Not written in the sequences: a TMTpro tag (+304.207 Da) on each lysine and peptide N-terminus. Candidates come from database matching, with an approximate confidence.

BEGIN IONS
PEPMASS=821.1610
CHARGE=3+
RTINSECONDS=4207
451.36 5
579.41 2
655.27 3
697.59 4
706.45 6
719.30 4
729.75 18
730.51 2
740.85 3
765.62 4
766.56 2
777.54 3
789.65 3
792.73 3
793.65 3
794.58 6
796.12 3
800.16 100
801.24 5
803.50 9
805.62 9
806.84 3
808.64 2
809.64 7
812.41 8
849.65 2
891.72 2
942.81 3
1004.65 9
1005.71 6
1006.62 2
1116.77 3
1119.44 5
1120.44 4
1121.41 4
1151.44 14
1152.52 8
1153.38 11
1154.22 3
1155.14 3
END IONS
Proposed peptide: EM(ox)ALIFKPVQTQK - high
PTMs: oxidation on M2; Chemical formula: C94[13C]21H192N20[15N]6O29S; Matched intensity: 18%; Cleavages seen: 7 of 12; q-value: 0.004; Protein: Zinc finger CCCH domain-containing protein 15 homolog (CG8635, Q7JWR9); Order taken from the database: E1-L4, F6-K7, P8-V9
Marked peaks: 451.36 -> y1, 579.41 -> y2, 729.75 -> b7(2+), 765.62 -> b4, 766.56 -> b4+i, 792.73 -> y8(2+), 808.64 -> y4, 891.72 -> b10(2+), 1004.65 -> y6, 1005.71 -> y6+i

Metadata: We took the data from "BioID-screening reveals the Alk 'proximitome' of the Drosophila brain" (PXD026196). The sample was sourced from Drosophila melanogaster. Peptides were generated by digestion with trypsin. MS/MS on Orbitrap Fusion Lumos, fragmentation by CID. MS2 resolution: low (0.5 m/z tolerance).